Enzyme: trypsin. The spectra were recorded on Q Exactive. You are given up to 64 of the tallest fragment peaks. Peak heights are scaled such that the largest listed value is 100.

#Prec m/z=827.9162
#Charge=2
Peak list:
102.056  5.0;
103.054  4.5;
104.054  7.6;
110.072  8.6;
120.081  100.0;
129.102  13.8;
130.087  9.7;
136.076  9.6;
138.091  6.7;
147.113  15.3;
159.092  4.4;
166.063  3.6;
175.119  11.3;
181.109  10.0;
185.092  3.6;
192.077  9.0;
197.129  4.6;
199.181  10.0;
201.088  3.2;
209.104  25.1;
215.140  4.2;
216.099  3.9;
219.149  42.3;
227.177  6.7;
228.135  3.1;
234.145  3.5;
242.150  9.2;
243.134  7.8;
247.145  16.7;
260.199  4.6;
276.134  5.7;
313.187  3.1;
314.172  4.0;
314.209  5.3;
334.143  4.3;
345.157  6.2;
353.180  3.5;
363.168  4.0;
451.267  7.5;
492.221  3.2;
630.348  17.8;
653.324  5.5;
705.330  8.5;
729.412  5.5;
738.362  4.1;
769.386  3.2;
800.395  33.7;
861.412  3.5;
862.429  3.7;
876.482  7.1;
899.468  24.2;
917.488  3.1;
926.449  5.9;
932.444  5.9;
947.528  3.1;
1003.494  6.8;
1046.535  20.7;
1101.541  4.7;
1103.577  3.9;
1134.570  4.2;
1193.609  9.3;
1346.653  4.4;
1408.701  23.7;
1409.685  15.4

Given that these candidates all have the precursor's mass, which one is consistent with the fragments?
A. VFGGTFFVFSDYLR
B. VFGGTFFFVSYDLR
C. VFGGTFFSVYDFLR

VFGGTFFVFSDYLR, candidate A.

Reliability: 99%
Peak labels: immonium F = 120.081 | a2 = 219.149 | y6 = 800.395 | y7 = 899.468 | y12 = 1408.701 | y8 = 1046.535 | b2 = 247.145 | y1 = 175.119 | immonium Y = 136.076 | y9 = 1193.609 | y3 = 451.267 | y5 = 653.324 | b7-H2O = 738.362 | int(FGGT) = 363.168 | int(GGT) = 216.099 | y13-H2O^2+ = 769.386